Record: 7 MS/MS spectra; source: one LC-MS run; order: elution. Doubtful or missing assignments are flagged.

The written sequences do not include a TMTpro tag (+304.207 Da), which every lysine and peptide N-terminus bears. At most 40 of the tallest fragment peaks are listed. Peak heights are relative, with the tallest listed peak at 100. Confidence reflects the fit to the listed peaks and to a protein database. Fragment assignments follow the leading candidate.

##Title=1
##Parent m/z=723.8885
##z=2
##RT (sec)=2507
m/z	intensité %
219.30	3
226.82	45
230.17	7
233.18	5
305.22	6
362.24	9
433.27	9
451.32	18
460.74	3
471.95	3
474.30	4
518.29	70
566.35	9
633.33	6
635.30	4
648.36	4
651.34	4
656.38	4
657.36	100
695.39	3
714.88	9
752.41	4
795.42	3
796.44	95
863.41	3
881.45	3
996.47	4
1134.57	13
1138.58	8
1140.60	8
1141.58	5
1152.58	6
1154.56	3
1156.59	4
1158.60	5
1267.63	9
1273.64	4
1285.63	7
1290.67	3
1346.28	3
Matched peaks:
- 305.22: cleaved tag
- 362.24: b1
- 433.27: b2
- 451.32: y1
- 566.35: y2
- 633.33: b3-18
- 651.34: b3
- 695.39: y3
- 714.88: prec-18(2+)
- 796.44: y4
- 996.47: b6
Leading candidate: GAW[Dioxidation]TEDK
Confidence: very likely

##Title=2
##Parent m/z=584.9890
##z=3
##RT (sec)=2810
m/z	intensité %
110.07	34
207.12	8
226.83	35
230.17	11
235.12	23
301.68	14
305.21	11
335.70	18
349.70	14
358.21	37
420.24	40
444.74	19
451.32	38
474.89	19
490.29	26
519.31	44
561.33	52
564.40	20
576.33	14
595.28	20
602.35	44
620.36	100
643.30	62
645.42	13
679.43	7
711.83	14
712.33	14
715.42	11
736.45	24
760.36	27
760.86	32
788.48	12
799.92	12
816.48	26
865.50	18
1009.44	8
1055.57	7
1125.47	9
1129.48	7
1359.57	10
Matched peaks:
- 110.07: imm H
- 305.21: cleaved tag
- 349.70: b4(2+)
- 444.74: b5(2+)
- 451.32: y1
- 490.29: b2
- 561.33: b3
- 564.40: y2
- 595.28: b8(2+)
- 679.43: y3
- 736.45: y4
- 865.50: y5
- 1055.57: y6
Leading candidate: GQAHW[Trp->Kynurenin]EGDIK
Confidence: very likely

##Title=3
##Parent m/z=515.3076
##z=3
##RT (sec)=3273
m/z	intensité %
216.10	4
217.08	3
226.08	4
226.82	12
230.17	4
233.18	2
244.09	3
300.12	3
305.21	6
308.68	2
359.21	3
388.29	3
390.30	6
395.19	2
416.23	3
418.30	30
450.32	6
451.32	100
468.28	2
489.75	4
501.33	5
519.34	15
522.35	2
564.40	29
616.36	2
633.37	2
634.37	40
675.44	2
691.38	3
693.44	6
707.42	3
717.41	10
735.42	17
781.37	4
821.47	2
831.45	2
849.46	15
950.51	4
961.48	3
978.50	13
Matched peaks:
- 216.10: int. TN
- 217.08: int. TD
- 226.08: int. NE-18
- 244.09: int. NE
- 305.21: cleaved tag
- 390.30: a1
- 418.30: b1
- 451.32: y1
- 501.33: b2-18
- 519.34: b2
- 564.40: y2
- 616.36: b3-18
- 634.37: b3
- 675.44: y3-18
- 693.44: y3
- 707.42: a4
- 717.41: b4-18
- 735.42: b4
- 821.47: a5
- 831.45: b5-18
- 849.46: b5
- 950.51: a6
- 961.48: b6-17
- 978.50: b6
Leading candidate: ITDTNEIK picked at isotope +2
Confidence: near certain

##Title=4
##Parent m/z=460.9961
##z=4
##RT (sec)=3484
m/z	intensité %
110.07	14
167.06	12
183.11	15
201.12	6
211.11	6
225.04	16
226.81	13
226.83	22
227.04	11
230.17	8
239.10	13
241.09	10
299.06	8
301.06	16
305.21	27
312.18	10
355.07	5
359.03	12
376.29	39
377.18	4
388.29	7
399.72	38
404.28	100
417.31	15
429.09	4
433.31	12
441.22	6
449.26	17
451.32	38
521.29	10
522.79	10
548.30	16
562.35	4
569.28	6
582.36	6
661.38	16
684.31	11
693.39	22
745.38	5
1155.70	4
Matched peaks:
- 110.07: imm H
- 305.21: cleaved tag
- 312.18: y2
- 399.72: b4(2+)
- 441.22: y3
- 449.26: b5(2+)
- 522.79: b6(2+)
- 548.30: b2
- 569.28: y5
- 661.38: b3
- 684.31: y6
Leading candidate: NEIHVFIN[Deamidated]GAEHR
Confidence: very likely

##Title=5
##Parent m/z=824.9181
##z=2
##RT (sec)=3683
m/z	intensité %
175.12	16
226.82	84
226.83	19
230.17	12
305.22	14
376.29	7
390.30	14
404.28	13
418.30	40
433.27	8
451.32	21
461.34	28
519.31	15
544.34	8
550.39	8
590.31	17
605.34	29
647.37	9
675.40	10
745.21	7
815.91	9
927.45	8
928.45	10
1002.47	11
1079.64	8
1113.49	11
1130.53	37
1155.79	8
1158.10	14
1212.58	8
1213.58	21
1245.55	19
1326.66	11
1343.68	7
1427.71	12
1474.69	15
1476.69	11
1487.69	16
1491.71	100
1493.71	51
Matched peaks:
- 175.12: y1
- 305.22: cleaved tag
- 376.29: a1
- 404.28: b1
- 519.31: b2
- 590.31: y5
- 647.37: b3
- 815.91: prec-18(2+)
- 1002.47: y9
- 1113.49: y10-17
- 1130.53: y10
- 1245.55: y11
- 1326.66: b10-17
- 1343.68: b10
Leading candidate: VDQLSN[Ammonia-loss]DVNAMR
Confidence: likely

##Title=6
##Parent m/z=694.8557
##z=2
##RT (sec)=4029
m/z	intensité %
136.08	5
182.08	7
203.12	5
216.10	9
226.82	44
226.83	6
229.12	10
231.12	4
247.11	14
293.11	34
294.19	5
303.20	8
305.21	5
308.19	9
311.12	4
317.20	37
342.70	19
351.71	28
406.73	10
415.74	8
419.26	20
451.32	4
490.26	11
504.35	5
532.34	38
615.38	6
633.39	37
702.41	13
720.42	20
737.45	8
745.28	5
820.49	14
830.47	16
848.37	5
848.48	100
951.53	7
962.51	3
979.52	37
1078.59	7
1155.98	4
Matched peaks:
- 136.08: imm Y
- 182.08: y1
- 203.12: int. MV-28
- 216.10: int. SQ
- 229.12: int. VE
- 231.12: int. MV
- 293.11: y2-18
- 305.21: cleaved tag
- 311.12: y2
- 419.26: b1
- 504.35: a2
- 532.34: b2
- 615.38: b3-18
- 633.39: b3
- 702.41: b4-18
- 720.42: b4
- 820.49: a5
- 830.47: b5-18
- 848.48: b5
- 951.53: a6
- 979.52: b6
- 1078.59: b7
Leading candidate: NLTSQMVEY
Confidence: near certain

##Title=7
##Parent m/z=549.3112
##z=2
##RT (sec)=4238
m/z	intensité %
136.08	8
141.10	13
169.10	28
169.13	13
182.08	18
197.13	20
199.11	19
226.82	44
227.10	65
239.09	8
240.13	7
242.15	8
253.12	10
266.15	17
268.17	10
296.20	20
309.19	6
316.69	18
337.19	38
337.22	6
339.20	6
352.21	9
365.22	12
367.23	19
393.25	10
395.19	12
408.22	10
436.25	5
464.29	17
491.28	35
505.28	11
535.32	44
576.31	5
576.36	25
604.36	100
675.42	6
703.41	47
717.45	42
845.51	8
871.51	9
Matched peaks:
- 136.08: imm Y
- 182.08: y1
- 253.12: y2
- 491.28: b2
- 576.36: a3
- 604.36: b3
- 717.45: b4
- 845.51: b5
Leading candidate: EGILQAY
Confidence: very likely

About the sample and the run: Proteolytic enzyme: trypsin. Instrument = Orbitrap Fusion Lumos.